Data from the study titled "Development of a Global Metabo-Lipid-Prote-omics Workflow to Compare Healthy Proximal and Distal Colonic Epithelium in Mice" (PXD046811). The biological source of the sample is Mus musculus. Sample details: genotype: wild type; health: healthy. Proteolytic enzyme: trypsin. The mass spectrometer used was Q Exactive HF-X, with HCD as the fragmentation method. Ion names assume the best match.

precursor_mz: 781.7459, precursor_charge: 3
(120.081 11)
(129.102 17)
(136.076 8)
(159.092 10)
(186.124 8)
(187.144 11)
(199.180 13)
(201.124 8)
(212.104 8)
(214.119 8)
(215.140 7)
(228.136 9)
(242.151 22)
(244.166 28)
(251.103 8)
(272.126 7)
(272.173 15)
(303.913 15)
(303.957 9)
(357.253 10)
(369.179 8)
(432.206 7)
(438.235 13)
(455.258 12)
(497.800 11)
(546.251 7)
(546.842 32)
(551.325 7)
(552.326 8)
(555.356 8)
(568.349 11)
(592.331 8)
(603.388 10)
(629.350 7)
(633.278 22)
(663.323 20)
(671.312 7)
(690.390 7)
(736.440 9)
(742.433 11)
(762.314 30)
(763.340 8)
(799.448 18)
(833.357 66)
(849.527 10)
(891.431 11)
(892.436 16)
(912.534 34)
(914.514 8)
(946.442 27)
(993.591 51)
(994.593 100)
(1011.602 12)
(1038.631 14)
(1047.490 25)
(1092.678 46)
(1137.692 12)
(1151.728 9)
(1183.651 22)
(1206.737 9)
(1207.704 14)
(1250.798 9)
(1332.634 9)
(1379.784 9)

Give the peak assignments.
y2 +PR: 272.17
y3 +C(+57.02): 432.21
y4 +N: 546.25
y5 +S: 633.28
y6 +E: 762.31
y7 +A: 833.36
y8 +I: 946.44
y9 +T: 1047.49
y12 +GDL: 1332.63
b5: 629.35
b6 +L: 742.43
b7 +G: 799.45
b8 +I: 912.53
b9 +V: 1011.60
b11 +GD: 1183.65
b11++: 592.33
b9-H2O: 993.59
b9-NH3: 994.59
b9-NH3++: 497.80
b13-H2O: 1379.78
b13-H2O++: 690.39
int LT-CO: 187.14
int LT: 215.14
int VGD: 272.13

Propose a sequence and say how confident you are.
#1 MREVLLGIVGDLTIAESNC(+57.02)PR, 0.99